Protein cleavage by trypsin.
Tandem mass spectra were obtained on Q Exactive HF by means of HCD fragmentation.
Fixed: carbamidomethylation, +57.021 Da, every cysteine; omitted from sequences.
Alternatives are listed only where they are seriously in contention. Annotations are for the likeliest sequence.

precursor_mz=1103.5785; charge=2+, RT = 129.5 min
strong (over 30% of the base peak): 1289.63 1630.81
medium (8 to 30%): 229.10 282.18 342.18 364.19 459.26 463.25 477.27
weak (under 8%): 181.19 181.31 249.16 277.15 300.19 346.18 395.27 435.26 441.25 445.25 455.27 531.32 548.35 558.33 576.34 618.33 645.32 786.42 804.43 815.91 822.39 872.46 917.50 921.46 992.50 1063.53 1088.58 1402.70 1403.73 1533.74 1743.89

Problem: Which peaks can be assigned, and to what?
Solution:
* 822.39 = y7
* 921.46 = y8 +V
* 992.50 = y9 +A
* 1063.53 = y10 +A
* 1289.63 = y12 +PE
* 645.32 = y12(2+)
* 1402.70 = y13 +I
* 1533.74 = y14 +M
* 1630.81 = y15 +P
* 815.91 = y15(2+)
* 1743.89 = y16 +L
* 872.46 = y16(2+)
* 300.19 = b3 +VSL
* 463.25 = b4 +Y
* 576.34 = b5 +L
* 804.43 = b7 +PM
* 917.50 = b8 +I
* 282.18 = b3-H2O
* 445.25 = b4-H2O
* 558.33 = b5-H2O
* 786.42 = b7-H2O
* 435.26 = a4
* 548.35 = a5
* 229.10 = int(PM)
* 249.16 = int(LY-CO)
* 277.15 = int(LY)
* 342.18 = int(LPM)
* 346.18 = int(SLY-H2O)
* 364.19 = int(SLY)
* 455.27 = int(LPMI)
* 477.27 = int(SLYL)

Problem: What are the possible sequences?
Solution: VSLYLPMIPEAAVAMLACTR [confident, 99%]

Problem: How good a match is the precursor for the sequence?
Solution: Expected m/z 1103.5753; deviation +2.9 ppm.

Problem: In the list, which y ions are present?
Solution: y7, y8, y9, y10, y12, y13, y14, y15 and y16.

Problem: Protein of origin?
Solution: Acetyl-coenzyme A synthetase (acs, A0A9E4PXU1, Candidatus Thiodiazotropha), residues 136 to 155.